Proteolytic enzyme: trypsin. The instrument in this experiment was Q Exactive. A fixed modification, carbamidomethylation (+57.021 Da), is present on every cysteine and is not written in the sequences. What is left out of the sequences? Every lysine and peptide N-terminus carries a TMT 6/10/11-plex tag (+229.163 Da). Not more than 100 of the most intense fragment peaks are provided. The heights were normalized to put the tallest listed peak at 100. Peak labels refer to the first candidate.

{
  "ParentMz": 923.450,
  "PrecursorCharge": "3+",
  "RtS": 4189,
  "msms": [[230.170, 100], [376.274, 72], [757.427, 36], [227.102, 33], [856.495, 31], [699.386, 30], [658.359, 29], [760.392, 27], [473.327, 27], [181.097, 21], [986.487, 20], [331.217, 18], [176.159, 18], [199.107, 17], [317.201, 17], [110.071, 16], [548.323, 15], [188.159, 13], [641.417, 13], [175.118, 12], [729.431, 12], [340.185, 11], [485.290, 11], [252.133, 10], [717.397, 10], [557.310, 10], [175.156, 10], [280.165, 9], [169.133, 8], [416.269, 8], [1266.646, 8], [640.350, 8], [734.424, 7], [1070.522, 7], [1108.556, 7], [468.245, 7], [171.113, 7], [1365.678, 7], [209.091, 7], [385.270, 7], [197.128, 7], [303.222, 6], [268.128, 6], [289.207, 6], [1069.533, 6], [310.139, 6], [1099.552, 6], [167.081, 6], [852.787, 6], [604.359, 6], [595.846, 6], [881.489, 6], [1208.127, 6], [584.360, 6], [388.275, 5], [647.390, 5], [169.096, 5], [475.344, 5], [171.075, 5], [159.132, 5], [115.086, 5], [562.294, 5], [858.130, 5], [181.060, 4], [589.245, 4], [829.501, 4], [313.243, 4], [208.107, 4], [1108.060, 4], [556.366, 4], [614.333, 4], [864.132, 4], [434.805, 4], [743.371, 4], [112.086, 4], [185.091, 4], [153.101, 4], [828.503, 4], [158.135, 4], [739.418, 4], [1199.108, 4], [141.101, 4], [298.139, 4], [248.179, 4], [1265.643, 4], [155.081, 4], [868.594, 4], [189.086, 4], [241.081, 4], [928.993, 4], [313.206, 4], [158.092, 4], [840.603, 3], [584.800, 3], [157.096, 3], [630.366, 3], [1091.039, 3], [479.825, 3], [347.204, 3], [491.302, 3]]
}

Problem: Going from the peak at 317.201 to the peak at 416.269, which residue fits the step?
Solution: Observed 99.068, residue mass 99.068, matched to valine (V).

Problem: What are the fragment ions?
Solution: 376.274 -> y1, 491.302 -> y2, 548.323 -> y3, 647.390 -> y4, 734.424 -> y5, 881.489 -> y6, 1365.678 -> y10, 986.487 -> y14++, 317.201 -> b1, 416.269 -> b2, 630.366 -> y4-NH3, 717.397 -> y5-NH3, 485.290 -> b3-H3PO4, 584.360 -> b4-H3PO4, 699.386 -> b5-H3PO4, 289.207 -> a1, 388.275 -> a2, 112.086 -> R-NH3 immonium, 230.170 -> tag ion

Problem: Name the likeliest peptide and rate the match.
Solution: SVS[Phospho]VDIRRT[Phospho]PEEEFSVGDK
Assignment confidence: secure

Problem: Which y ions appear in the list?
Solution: y1, y2, y3, y4, y5, y6, y10 and y14.